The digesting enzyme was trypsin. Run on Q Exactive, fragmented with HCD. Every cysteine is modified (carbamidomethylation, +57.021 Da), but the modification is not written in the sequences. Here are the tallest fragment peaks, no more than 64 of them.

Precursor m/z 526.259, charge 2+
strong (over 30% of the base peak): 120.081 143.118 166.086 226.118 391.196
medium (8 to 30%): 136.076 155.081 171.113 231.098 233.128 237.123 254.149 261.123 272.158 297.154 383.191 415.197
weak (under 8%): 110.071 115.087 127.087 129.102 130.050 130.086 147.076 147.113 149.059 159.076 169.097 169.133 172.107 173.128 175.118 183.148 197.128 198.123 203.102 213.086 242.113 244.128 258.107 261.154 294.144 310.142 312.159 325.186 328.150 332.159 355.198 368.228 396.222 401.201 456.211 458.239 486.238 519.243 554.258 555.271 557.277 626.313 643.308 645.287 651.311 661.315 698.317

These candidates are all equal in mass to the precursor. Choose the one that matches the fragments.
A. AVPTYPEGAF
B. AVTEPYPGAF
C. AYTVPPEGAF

Option B.

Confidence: very high, 99%
Labelled peaks:
* 120.081 = imm(F)
* 127.087 = PG-CO internal
* 136.076 = imm(Y)
* 143.118 = a2
* 155.081 = PG internal
* 166.086 = y1
* 171.113 = b2
* 203.102 = TE-CO internal
* 213.086 = TE-H2O internal
* 226.118 = PGA internal
* 231.098 = TE internal
* 233.128 = PY-CO internal
* 237.123 = y2
* 254.149 = b3-H2O
* 261.123 = PY internal
* 272.158 = b3
* 294.144 = y3
* 328.150 = TEP internal
* 383.191 = b4-H2O
* 391.196 = y4
* 401.201 = b4
* 415.197 = PYPG internal
* 554.258 = y5
* 643.308 = b6-H2O
* 651.311 = y6
* 661.315 = b6